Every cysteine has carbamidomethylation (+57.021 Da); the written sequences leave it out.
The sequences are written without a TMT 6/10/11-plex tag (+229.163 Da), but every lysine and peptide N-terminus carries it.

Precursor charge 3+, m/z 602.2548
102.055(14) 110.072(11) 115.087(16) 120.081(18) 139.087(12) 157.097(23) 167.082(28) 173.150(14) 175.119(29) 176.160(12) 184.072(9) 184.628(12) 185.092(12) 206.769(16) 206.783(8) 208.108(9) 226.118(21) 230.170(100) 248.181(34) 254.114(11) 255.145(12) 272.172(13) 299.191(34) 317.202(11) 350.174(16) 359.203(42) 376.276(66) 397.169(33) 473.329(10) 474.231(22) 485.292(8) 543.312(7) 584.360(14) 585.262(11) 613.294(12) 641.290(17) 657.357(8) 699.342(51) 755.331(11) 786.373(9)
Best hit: S[Phospho]PFNS[Phospho]PSPQDSPR [90%]; alternatively S[Phospho]PFNSPS[Phospho]PQDSPR [5%]
The peaks do not settle the modification site.
PTMs: phosphorylation on S1 and phosphorylation on S5
Molecular formula: C68[13C]4H112N19[15N]O30P2
Calculated mass: 1803.7433 Da
Mass error: -0.4 ppm
Intensity explained: 50%
Bond coverage: 9 of 12
Source protein: Nuclear factor 1 C-type (NFIC, P08651)
Location: 333-345
Order taken from the database: P2-F3, S5-P6, P8-Q9
Peak assignments, taking the likeliest candidate: 175.119 [y1] | 272.172 [y2] | 359.203 [y3] | 474.231 [y4] | 699.342 [y6] | 350.174 [y6++] | 786.373 [y7] | 397.169 [b1] | 641.290 [b3] | 755.331 [b4] | 255.145 [y2-NH3] | 585.262 [y5-NH3] | 543.312 [b3-H3PO4] | 657.357 [b4-H3PO4] | 613.294 [a3] | 120.081 [F immonium] | 230.170 [whole tag]

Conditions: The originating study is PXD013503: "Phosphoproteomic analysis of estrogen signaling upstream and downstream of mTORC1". This one is from Homo sapiens. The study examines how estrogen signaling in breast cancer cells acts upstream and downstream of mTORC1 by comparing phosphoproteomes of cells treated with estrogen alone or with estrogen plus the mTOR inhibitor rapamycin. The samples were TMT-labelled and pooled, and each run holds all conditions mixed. Experimental condition: strain: MCF-7; material: cells; mixed conditions: estrogen; estrogen plus rapamycin. The peptides were measured on Q Exactive.